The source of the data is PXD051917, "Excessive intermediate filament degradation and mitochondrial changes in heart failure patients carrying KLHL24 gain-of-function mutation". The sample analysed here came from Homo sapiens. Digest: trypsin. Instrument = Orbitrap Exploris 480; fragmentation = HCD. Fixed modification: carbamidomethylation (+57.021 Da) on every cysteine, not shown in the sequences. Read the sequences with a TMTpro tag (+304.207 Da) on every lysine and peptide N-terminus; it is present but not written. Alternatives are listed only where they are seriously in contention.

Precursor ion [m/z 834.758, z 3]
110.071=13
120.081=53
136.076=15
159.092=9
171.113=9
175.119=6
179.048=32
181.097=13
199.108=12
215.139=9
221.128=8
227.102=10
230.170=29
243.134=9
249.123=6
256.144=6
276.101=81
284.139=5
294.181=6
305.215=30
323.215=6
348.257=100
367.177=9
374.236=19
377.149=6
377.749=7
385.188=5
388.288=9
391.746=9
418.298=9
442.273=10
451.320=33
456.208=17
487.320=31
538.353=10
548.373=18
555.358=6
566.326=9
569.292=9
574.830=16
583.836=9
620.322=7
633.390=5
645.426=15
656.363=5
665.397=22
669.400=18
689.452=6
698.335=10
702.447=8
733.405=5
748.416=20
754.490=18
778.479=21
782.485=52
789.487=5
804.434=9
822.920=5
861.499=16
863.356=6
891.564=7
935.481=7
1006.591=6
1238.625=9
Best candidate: GPSPEGSSSTESSPEHPPK - 60%
Precursor neutral mass: 2501.252 Da
Labelled peaks: 110.071 [H immonium] | 305.215 [tag ion] | 323.215 [y3(2+)] | 391.746 [y4(2+)] | 451.320 [y1] | 548.373 [y2] | 645.426 [y3] | 782.485 [y4]
Likely also present: SQLDLFDDVGTFASGPPK, charge 3, m/z 834.78; its peaks: 633.390 [b3] | 702.447 [y4] | 748.416 [b4] | 861.499 [b5] | 1238.625 [b8]